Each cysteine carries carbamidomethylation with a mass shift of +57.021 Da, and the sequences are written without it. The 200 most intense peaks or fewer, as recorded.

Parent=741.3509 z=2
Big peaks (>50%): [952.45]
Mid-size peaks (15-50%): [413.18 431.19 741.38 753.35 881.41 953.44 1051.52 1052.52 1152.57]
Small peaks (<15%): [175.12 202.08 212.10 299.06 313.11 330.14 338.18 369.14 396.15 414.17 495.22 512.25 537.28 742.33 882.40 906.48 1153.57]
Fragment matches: y1 = 175.12 | y2 = 338.18 | y4 = 537.28 | y6 = 753.35 | y7 = 881.41 | y8 = 952.45 | y9 = 1051.52 | y10 = 1152.57 | b2 = 202.08 | b3 = 330.14 | b4 = 431.19 | b3-NH3 = 313.11 | b4-H2O = 413.18 | b4-NH3 = 414.17 | b5-H2O = 512.25 | y8 13C = 953.44 | y9 13C = 1052.52 | y10 13C = 1153.57
Match: SNQTVAQSEAQYR - 0.99
Explained intensity: 88%; Bonds covered: 9 of 12; Taxon: Pseudomonas putida; Order not fixed by the main ion series: S1-N2, S8-E9, A10-Q11

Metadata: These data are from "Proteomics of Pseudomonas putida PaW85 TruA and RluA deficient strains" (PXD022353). Source organism: Pseudomonas putida KT2440. Sample conditions: strain: PaW85 (KT2440 isogenic); material: whole cells; genotype: rluA deletion; medium: M9 glucose + casamino acids; time: mid-log phase. The peptides come from proteins digested with trypsin. Analysis was carried out on LTQ Orbitrap XL.